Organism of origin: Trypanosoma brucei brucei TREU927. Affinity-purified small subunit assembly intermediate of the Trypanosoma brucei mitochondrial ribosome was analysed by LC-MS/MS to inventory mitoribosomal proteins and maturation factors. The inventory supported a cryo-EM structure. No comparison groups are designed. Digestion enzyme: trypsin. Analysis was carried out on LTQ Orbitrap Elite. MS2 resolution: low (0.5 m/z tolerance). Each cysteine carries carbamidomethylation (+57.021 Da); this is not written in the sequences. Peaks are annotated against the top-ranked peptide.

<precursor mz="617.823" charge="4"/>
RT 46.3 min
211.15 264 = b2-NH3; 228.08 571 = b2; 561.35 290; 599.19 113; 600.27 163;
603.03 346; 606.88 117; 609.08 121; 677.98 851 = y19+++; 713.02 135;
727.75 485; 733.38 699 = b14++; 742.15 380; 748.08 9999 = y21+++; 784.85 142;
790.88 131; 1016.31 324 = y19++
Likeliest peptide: VQPLPSLHANSLADDTPLVTTTR with a sodium ion in place of a proton (+21.982 Da); the site is not settled
Reliability: tentative
Neutral mass: 2467.263 Da